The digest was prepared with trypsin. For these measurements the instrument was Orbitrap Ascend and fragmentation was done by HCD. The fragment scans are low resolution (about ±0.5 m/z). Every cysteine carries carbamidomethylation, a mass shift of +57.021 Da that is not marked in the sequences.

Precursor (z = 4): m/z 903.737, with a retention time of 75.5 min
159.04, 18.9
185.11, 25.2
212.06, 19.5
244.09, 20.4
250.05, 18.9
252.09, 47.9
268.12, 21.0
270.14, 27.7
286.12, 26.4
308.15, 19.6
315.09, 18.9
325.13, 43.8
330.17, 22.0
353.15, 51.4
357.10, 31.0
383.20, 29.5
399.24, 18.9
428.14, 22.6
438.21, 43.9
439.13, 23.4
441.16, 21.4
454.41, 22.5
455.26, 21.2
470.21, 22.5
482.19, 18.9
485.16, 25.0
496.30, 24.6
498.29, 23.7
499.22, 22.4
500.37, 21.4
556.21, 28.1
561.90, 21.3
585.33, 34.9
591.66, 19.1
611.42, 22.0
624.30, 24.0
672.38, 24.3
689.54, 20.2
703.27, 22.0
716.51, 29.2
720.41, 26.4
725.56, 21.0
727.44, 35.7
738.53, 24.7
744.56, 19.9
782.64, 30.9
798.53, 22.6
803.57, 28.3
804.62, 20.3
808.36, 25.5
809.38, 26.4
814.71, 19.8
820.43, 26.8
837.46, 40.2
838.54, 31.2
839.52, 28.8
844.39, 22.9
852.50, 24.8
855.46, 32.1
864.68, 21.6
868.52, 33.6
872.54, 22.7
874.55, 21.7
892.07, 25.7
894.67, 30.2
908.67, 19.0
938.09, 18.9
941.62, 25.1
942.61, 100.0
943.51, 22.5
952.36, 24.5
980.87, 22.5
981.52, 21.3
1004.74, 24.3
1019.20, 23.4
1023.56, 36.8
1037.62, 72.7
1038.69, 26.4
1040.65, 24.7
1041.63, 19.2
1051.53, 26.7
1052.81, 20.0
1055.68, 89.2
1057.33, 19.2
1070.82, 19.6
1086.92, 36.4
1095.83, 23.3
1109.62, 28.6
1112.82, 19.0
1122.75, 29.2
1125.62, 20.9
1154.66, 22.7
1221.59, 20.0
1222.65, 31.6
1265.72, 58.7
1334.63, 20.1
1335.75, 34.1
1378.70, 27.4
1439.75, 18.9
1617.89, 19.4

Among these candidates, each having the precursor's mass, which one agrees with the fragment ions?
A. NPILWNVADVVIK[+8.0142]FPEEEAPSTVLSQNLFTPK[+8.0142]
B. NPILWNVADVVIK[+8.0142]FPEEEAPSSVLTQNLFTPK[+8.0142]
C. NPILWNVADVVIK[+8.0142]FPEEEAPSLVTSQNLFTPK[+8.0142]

Option A.

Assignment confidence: 0.98
Labelled peaks: y2 +PK[+8.0142] = 252.09, y3 +T = 353.15, y6 +NLF = 727.44, y7 +Q = 855.46, y8 +S = 942.61, y9 +L = 1055.68, y10 +V = 1154.66, y13 +PST = 1439.75, b2 +NP = 212.06, b3 +I = 325.13, b4 +L = 438.21, b5 +W = 624.30, b6 +N = 738.53, b7 +V = 837.46, b8 +A = 908.67, b9 +D = 1023.56, b10 +V = 1122.75, b11 +V = 1221.59, b12 +I = 1334.63, b14 +K[+8.0142]F = 1617.89, b18++ = 1051.53, b19++ +A = 1086.92, b24++ = 1335.75, y4-H2O = 482.19, b3-NH3 = 308.15, b6-H2O or y13++ = 720.41, b14++ or a7 = 809.38, b7-NH3 or y15++ = 820.43, Imm-W = 159.04, y8 13C = 943.51